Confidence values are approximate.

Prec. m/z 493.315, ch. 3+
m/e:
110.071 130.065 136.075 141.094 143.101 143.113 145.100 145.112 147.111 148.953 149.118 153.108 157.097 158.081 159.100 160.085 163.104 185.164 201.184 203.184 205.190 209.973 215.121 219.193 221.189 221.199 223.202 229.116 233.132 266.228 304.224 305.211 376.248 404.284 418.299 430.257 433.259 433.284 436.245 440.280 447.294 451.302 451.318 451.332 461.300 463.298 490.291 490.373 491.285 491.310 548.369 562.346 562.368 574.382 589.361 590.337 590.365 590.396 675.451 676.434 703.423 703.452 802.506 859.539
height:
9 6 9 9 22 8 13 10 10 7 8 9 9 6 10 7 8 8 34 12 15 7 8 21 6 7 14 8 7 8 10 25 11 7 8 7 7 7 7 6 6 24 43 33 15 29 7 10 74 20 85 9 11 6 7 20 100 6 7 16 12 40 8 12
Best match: (+304.21)-WVLVGAPK(+304.21) 99%
PTMs: an iTRAQ 8-plex tag on the N-terminus and an iTRAQ 8-plex tag on K8; Intensity explained: 45%; Bond coverage: 7 of 7; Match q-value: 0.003; From protein: Integrin subunit alpha 9 (ITGA9, A0ABI7WT16); Position in protein: 62-69; Residues the ladder does not order: none
Interpreted peaks:
m/z 590.365: b2
m/z 548.369: y2
m/z 491.285: b1
m/z 451.318: y1
m/z 703.452: b3
m/z 463.298: a1
m/z 305.211: whole tag
m/z 676.434: y4
m/z 859.539: b5
m/z 562.368: a2
m/z 157.097: int VG
m/z 802.506: b4
m/z 675.451: a3

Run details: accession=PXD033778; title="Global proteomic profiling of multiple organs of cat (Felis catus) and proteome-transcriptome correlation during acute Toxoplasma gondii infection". Derived from Felis catus. Sample conditions: time: 7 days post-infection. Digestion of the proteins employed trypsin. Acquisition instrument: TripleTOF 5600.